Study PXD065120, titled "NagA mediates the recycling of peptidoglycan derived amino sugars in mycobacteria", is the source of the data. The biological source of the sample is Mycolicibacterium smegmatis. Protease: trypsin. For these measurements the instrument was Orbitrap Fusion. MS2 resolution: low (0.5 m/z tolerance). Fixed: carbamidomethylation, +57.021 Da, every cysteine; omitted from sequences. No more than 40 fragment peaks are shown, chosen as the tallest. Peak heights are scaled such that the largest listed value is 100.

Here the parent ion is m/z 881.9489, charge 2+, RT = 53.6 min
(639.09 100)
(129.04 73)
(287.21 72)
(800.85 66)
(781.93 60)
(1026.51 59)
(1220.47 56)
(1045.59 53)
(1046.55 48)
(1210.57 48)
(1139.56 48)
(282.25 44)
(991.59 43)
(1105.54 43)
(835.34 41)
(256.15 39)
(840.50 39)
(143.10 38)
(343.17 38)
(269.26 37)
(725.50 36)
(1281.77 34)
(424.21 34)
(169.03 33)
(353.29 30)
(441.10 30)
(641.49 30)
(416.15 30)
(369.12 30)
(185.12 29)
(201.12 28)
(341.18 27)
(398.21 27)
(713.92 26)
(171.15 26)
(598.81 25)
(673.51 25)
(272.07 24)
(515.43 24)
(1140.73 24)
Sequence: VTPALAALADACHEPAR
Confidence: almost certain, 99%
Lower-ranked matches: none in contention
PTMs: only the fixed ones; Theoretical neutral mass: 1761.8832 Da; Bonds covered: 8 of 16; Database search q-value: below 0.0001; Source protein: Phosphoenolpyruvate carboxylase (ppc, A0QWX4); Position in protein: 322-338; Taxon: Mycolicibacterium smegmatis; Order not shown by the fragments: V1-T2, P3-A4, A9-D10, A11-E14, P15-R17
Assignments:
343.17  y3
840.50  y7
1026.51  y9
1139.56  y10
1210.57  y11
1281.77  y12
641.49  y12++
781.93  y15++
201.12  b2
369.12  b4
341.18  a4
1140.73  y10 isotope